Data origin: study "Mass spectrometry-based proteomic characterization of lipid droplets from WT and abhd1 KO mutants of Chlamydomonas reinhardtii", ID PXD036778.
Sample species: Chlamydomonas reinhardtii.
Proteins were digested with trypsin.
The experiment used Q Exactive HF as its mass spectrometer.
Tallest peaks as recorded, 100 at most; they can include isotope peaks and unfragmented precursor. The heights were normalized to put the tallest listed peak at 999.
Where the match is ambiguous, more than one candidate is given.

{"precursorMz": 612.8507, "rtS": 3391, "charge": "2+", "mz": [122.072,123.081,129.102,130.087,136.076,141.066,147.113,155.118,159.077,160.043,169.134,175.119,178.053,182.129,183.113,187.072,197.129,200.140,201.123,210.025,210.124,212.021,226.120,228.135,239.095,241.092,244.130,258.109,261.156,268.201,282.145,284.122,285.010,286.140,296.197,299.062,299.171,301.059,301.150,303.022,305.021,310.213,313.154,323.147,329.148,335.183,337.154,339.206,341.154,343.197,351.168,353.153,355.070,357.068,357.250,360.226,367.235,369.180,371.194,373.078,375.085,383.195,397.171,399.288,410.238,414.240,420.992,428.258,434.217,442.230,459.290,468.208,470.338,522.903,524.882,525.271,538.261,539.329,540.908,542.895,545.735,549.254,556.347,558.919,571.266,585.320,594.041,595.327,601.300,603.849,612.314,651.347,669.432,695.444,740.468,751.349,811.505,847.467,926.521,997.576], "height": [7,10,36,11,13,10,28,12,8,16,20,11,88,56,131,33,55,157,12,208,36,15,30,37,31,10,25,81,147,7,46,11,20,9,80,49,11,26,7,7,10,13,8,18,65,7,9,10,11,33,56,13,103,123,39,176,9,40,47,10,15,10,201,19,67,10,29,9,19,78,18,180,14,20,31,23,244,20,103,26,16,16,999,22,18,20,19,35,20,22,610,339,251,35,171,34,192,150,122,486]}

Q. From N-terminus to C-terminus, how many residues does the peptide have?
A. Residues: 12.

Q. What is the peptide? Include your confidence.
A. QVADAALPVVNK
Match probability: 99%

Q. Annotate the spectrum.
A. y1-18 at 129.102 | y1-17 at 130.087 | y1 at 147.113 | internal AD-28 at 159.077 | internal PV-28 at 169.134 | internal AD at 187.072 | internal PV at 197.129 | a2 at 200.140 | b2-18 at 210.124 | b2 at 228.135 | y2-17 at 244.130 | internal ADA at 258.109 | y2 at 261.156 | b3-17 at 282.145 | internal VAD at 286.140 | internal PVV at 296.197 | b3 at 299.171 | internal LPV at 310.213 | internal ADAA at 329.148 | y3-17 at 343.197 | y3 at 360.226 | internal DAAL at 371.194 | b4-17 at 397.171 | internal PVVN at 410.238 | y4 at 459.290 | b5-17 at 468.208 | b6-18 at 538.261 | y5 at 556.347 | parent-18^2 at 603.849 | b7-18 at 651.347 | y6 at 669.432 | y7 at 740.468 | y8 at 811.505 | b9-18 at 847.467 | y10 at 997.576

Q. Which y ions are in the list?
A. y1, y2, y3, y4, y5, y6, y7, y8 and y10.